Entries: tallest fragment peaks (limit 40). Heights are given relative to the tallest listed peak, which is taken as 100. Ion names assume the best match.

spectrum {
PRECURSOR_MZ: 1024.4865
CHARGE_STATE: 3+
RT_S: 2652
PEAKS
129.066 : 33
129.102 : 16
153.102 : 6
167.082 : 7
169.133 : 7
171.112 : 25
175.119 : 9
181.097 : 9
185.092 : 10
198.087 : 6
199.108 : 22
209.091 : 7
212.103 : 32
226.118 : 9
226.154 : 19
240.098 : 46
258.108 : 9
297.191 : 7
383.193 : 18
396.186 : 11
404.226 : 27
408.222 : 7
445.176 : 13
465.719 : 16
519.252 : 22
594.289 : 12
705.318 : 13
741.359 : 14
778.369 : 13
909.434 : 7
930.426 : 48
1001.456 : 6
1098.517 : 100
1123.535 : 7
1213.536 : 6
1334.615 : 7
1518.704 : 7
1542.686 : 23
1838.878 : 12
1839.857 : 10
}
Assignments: [(175.119, "y1"), (404.226, "y3"), (519.252, "y4"), (705.318, "y6"), (930.426, "y8"), (465.719, "y8++"), (1001.456, "y9"), (1098.517, "y10"), (1213.536, "y11"), (1542.686, "y14"), (1838.878, "y17"), (258.108, "b2"), (1334.615, "b26++"), (240.098, "b2-H2O"), (167.082, "PS-H2O internal"), (171.112, "PT-CO internal"), (181.097, "PT-H2O internal"), (185.092, "PS internal"), (199.108, "PT internal"), (212.103, "PN internal"), (226.118, "QP internal"), (226.154, "PK internal"), (297.191, "PKA internal"), (383.193, "PTPS internal"), (396.186, "PSPN internal"), (408.222, "PNPV internal"), (445.176, "PMTD internal"), (594.289, "PTPSPN internal")]
ID: [Acetyl]-SQPTPSPNPVGEPKAPMTDPAPQADDQTR, highly likely
Modified residues: acetylation on the N-terminus; Molecular formula: C129H203N37O48S; Theoretical neutral mass: 3070.4302 Da; Share of listed intensity explained: 80%; Bonds covered: 11 of 28; Order not fixed by the main ion series: S1-Q2, P3-E12, P13-A15, P16-T18, P22-Q23, A24-D25, Q27-T28

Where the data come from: Recorded for this sample: material: conidial surface peptides (trypsin shaving); medium: potato dextrose agar. Digest: trypsin. The experiment used Q Exactive HF as its mass spectrometer.